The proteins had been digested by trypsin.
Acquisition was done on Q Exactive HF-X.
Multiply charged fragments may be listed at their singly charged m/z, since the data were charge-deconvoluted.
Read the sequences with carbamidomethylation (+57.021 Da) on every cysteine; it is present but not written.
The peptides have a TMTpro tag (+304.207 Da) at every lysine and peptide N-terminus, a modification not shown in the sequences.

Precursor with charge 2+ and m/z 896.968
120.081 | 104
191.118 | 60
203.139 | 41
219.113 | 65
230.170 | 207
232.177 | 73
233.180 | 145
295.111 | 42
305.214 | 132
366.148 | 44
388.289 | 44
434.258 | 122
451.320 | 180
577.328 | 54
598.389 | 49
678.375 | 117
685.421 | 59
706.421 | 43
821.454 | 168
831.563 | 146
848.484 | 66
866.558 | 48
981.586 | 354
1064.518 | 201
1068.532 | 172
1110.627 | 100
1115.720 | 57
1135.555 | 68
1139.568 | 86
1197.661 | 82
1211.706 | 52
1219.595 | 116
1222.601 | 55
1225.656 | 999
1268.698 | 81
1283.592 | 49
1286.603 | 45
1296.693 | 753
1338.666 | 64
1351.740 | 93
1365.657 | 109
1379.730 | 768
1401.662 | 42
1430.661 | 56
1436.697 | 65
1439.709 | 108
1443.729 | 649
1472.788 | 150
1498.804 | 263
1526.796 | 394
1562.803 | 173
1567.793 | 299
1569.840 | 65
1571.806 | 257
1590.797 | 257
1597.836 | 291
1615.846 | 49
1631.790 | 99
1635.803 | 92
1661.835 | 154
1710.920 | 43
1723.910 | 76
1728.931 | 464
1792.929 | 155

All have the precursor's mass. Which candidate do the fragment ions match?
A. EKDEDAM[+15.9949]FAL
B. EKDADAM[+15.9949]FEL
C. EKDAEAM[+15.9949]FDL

Candidate A.

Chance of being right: 0.99
Annotation:
- y2 +AL, 203.139
- b1 +E, 434.258
- b2 +K, 866.558
- b3 +D, 981.586
- b4 +E, 1110.627
- b5 +D, 1225.656
- b6 +A, 1296.693
- b7 +M[+15.9949], 1443.729
- b8 +F, 1590.797
- b9 +A, 1661.835
- b7-CH4SO, 1379.730
- b8-CH4SO, 1526.796
- b9-CH4SO, 1597.836
- a5, 1197.661
- a6, 1268.698
- a8, 1562.803
- precursor, 1792.929
- int. AM[+15.9949]F, 366.148
- immonium F, 120.081
- tag ion, 305.214